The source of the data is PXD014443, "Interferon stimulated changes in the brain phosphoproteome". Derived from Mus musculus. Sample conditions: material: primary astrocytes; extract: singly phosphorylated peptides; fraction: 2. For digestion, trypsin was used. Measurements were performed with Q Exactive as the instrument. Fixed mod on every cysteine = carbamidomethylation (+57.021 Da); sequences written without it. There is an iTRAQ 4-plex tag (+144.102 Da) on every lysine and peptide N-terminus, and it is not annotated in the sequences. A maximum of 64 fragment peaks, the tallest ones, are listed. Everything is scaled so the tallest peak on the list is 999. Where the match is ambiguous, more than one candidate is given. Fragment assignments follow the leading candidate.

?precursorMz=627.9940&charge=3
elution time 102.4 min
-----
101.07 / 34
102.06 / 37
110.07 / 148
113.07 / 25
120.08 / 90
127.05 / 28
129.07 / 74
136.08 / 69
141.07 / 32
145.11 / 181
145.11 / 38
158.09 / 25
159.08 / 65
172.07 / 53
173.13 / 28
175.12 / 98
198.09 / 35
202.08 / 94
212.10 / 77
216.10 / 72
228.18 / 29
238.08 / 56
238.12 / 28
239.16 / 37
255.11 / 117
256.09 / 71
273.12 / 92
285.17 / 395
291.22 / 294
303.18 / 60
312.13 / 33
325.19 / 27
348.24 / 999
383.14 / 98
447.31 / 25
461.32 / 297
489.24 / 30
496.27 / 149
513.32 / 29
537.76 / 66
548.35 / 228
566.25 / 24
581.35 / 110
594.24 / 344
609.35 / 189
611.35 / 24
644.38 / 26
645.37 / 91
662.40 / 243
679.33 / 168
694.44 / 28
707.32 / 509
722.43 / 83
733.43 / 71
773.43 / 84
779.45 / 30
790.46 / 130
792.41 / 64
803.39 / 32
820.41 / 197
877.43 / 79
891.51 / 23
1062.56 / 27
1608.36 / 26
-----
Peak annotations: 291.22 (y1 +K); 348.24 (y2 +G); 461.32 (y3 +L); 548.35 (y4 +S); 662.40 (y5 +N); 733.43 (y6 +A); 790.46 (y7 +G); 891.51 (y8 +T); 1062.56 (y10 +GN); 383.14 (b2 +AS(+79.97)); 594.24 (b4 +PN); 707.32 (b5 +L); 820.41 (b6 +I); 877.43 (b7 +G); 644.38 (y5-H2O); 645.37 (y5-NH3); 773.43 (y7-NH3); 285.17 (b2-H3PO4); 496.27 (b4-H3PO4); 609.35 (b5-H3PO4); 722.43 (b6-H3PO4); 803.39 (b6-NH3); 779.45 (b7-H3PO4); 566.25 (a4); 679.33 (a5); 792.41 (a6); 101.07 (internal GA-CO); 129.07 (internal GA); 141.07 (internal TG-H2O); 159.08 (internal TG); 172.07 (internal GN); 198.09 (internal NT-H2O); 202.08 (internal NS); 212.10 (internal PN); 216.10 (internal NT); 255.11 (internal GNT-H2O); 273.12 (internal GNT); 325.19 (internal PNL); 145.11 (whole tag)
Candidate: AS(+79.97)PNLIGNTGANSLGK
Chance of being right: 99%
Also possible: none close
PTMs: phosphorylation on S2; Theoretical neutral mass: 1880.9601 Da; Explained intensity: 82%; Protein: Myocyte-specific enhancer factor 2A (Mef2a, Q60929); Residues: 232-247